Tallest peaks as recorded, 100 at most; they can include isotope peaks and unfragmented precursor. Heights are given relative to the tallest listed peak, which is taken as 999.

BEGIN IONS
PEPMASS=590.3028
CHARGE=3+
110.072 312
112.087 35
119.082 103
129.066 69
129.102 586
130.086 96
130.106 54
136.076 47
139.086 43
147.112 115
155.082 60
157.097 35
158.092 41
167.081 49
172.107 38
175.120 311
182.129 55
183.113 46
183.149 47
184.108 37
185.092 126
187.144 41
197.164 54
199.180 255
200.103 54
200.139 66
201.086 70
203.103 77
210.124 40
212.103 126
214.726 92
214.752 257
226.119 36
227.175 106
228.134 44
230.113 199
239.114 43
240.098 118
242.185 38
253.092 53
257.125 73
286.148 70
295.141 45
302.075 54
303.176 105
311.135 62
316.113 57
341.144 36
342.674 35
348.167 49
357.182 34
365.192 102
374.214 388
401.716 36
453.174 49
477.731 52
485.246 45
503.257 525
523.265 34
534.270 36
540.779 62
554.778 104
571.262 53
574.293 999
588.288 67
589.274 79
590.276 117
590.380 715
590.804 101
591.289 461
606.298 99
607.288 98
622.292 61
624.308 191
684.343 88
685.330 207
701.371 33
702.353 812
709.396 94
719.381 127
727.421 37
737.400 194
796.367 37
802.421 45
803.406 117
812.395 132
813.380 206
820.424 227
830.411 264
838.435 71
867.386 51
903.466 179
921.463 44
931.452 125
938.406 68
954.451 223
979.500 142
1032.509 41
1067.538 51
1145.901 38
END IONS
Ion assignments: 574.29 y5, 702.35 y6, 503.26 y4, 374.21 y3, 110.07 imm. H, 175.12 y1, 830.41 y7, 820.42 b8-H2O, 685.33 y6-NH3, 813.38 y7-NH3, 230.11 int TQ, 737.40 b7, 624.31 b6, 812.40 y7-H2O, 719.38 b7-H2O, 185.09 int TT-H2O, 212.10 int TQ-H2O, 931.45 y8, 303.18 y2, 365.19 b3, 606.30 b6-H2O, 607.29 b6-NH3, 709.40 a7, 684.34 y6-H2O, 203.10 int TT, 257.13 int QQ, 838.44 b8, 201.09 int AE, 286.15 y2-NH3, 200.14 a2, 200.10 int QA, 1067.54 b10, 348.17 b3-NH3, 485.25 y4-H2O, 228.13 b2, 921.46 b9-H2O, 158.09 y1-NH3, 1032.51 y9, 210.12 b2-H2O, 172.11 int QA-CO, 534.27 b10++, 112.09 imm. R-NH3, 342.67 y6-H2O++, 523.27 b5, 357.18 y3-NH3
Rank 1: QVHGTTLTTQQAEAQR
Match confidence: 99%
Other candidates: none in contention
Modifications: none; Chemical formula: C72H121N25O27; Calculated mass: 1767.8864 Da; Mass error: +0.1 ppm; Explained intensity: 55%; Bond coverage: 13 of 15; Neutral mass: 1767.887 Da

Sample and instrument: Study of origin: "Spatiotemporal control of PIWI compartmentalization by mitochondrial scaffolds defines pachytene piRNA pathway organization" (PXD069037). The sample was taken from Mus musculus. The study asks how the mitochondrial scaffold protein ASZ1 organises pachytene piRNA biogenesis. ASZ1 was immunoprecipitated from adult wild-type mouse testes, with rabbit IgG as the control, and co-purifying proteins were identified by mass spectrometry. Sample details: material: testis; genotype: wild type; time: adult; extract: immunoprecipitate. Digestion of the proteins employed trypsin. Measurements were performed with Q Exactive as the instrument. Fragment m/z values are singly charged equivalents where a charge could be assigned, and as recorded otherwise.